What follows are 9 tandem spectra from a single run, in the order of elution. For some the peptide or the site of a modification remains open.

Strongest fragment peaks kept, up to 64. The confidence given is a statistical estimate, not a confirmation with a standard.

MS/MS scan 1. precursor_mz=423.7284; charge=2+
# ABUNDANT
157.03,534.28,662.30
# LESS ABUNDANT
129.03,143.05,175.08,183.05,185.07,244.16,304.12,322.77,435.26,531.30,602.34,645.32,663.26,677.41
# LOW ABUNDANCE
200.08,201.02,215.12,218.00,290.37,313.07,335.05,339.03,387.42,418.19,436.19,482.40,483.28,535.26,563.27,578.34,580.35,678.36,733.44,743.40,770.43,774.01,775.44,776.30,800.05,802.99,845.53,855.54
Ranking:
1. ALQVMER (0.95)
Chemical formula: C35H63N11O11S | Matched intensity: 54% | Backbone bonds with an ion: 6 of 6
Peak assignments: 175.08 y1 | 304.12 y2 | 435.26 y3 | 534.28 y4 | 662.30 y5 | 775.44 y6 | 185.07 b2 | 313.07 b3 | 418.19 y3-NH3 | 645.32 y5-NH3 | 157.03 a2 or y1-H2O | 436.19 y3 13C | 535.26 y4 13C | 663.26 y5 13C

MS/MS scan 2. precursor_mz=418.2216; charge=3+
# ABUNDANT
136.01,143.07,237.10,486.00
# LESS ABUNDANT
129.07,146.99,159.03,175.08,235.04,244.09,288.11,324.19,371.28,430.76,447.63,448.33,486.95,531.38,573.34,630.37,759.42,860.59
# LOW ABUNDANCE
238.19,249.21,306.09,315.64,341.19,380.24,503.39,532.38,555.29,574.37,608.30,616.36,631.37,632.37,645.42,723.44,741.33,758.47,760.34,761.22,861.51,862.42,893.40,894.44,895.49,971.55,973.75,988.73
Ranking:
1. TYQTEVDKLR (0.90)
Chemical formula: C54H89N15O19 | Matched intensity: 46% | Backbone bonds with an ion: 6 of 9
Peak assignments: 175.08 y1 | 288.11 y2 | 531.38 y4 | 630.37 y5 | 315.64 y5^2+ | 759.42 y6 | 380.24 y6^2+ | 860.59 y7 | 430.76 y7^2+ | 371.28 y6-H2O^2+ | 971.55 y8-NH3 | 237.10 a2 | 136.01 imm Y | 532.38 y4 13C | 631.37 y5 13C | 760.34 y6 13C | 861.51 y7 13C

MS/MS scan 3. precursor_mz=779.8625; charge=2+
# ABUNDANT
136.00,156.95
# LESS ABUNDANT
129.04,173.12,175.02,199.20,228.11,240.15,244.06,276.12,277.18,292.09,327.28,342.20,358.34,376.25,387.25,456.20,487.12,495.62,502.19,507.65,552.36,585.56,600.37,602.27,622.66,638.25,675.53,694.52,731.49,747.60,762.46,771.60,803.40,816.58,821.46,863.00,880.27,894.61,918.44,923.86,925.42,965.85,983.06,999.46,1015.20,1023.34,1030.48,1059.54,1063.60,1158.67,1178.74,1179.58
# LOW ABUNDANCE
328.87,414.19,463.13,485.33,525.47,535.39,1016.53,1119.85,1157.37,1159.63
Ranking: no confident match

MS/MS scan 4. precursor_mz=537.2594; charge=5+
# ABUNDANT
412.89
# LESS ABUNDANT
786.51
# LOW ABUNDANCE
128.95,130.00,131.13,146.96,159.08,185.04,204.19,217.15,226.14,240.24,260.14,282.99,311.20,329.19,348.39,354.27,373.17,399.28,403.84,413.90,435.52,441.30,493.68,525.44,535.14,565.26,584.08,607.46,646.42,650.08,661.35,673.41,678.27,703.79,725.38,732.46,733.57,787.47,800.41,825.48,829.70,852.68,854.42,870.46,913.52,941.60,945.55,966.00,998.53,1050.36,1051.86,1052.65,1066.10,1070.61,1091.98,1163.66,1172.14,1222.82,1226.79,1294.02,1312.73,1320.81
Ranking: no reliable match

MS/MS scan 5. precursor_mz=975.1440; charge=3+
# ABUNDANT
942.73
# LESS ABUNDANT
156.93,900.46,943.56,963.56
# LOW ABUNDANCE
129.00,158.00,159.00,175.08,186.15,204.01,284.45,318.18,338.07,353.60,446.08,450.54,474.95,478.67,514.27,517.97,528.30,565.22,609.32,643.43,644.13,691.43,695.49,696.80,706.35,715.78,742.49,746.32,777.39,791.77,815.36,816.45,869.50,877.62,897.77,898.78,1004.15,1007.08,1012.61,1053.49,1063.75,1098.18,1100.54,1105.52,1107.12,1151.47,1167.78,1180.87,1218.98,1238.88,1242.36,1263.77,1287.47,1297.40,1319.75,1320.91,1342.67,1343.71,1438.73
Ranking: no reliable match

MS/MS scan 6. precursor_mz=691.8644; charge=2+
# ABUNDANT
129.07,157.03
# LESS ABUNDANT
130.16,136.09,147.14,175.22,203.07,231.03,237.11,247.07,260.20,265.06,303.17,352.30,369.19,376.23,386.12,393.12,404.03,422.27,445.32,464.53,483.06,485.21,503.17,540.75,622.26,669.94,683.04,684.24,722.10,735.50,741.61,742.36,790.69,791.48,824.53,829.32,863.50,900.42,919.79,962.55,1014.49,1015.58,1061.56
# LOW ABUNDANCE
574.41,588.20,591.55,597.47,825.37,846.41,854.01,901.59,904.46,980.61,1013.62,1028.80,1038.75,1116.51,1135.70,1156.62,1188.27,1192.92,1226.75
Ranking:
1. [Acetyl]-METVQLRNPPR (0.85)
Chemical formula: C58H99N19O18S | Matched intensity: 40% | Backbone bonds with an ion: 6 of 10
Peak assignments: 175.22 y1 | 369.19 y3 | 483.06 y4 | 540.75 y9^2+ | 303.17 b2 | 404.03 b3 | 503.17 b4 | 900.42 b7 | 1014.49 b8 | 157.03 y1-H2O | 622.26 y5-NH3 | 735.50 y6-NH3 | 962.55 y8-NH3 | 386.12 b3-H2O | 485.21 b4-H2O | 376.23 a3 | 683.04 parent-H2O^2+ | 901.59 b7 13C | 1015.58 b8 13C

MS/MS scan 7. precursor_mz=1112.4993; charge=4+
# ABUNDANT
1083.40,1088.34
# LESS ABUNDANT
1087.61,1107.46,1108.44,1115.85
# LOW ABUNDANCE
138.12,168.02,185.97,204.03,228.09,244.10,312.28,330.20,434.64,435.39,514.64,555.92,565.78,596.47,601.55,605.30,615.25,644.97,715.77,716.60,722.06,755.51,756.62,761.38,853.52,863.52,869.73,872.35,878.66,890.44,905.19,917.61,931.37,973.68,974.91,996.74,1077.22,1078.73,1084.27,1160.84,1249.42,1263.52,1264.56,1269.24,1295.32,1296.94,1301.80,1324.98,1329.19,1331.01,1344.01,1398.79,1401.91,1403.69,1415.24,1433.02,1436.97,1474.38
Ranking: no reliable match

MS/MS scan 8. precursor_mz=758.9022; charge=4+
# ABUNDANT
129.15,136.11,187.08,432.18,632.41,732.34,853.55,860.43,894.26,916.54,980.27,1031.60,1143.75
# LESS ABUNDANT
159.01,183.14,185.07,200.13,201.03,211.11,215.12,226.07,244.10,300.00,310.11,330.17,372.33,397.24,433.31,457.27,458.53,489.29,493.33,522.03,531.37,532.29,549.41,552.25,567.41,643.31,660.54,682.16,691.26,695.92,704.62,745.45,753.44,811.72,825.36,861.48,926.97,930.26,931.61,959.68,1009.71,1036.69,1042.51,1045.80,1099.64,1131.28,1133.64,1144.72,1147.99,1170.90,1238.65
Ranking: none found

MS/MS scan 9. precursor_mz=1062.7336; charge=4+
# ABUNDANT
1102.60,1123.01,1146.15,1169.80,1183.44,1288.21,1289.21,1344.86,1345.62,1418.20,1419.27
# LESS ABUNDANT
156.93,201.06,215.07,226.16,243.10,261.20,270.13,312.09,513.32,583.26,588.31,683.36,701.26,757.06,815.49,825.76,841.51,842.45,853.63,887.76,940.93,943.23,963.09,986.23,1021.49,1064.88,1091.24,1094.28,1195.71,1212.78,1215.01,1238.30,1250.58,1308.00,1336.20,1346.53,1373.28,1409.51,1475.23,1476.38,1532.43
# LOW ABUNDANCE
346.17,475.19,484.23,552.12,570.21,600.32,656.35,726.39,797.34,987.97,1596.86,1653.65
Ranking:
1. LSEEEILENQDLFLTSEATDYGRQLHDDYFYHDEL (0.90)
Chemical formula: C188H271N45O68 | Matched intensity: 33% | Backbone bonds with an ion: 11 of 34
Peak assignments: 261.20 y2 | 513.32 y4 | 1094.28 y17^2+ | 1288.21 y21^2+ | 1344.86 y22^2+ | 1418.20 y23^2+ | 1532.43 y25^2+ | 1653.65 y27^2+ | 1102.60 y27^3+ | 1183.44 y29^3+ | 201.06 b2 | 588.31 b5 | 701.26 b6 | 943.23 b8 | 312.09 b3-H2O | 570.21 b5-H2O | 683.36 b6-H2O | 986.23 y7 or y15^2+ | 1373.28 b34^3+ or y34-H2O^3+

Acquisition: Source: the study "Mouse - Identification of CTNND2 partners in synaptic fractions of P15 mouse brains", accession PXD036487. The sample is from Mus musculus. Brain subcellular fractionation gave CHAPS-solubilised synaptic membranes; co-IP used anti-CTNND2 or IgG cross-linked to protein G magnetic beads; on-bead trypsin/LysC digestion; C18 StageTip desalting; LC-MS/MS on an Orbitrap Fusion. Conditions of this sample: strain: Swiss; material: brain synaptic membrane fraction; time: postnatal day 15. The protein sample was treated with trypsin for digestion. The measurements used Orbitrap Fusion as the mass spectrometer and HCD for fragmentation. Low-resolution MS/MS; allow 0.5 m/z on fragment masses.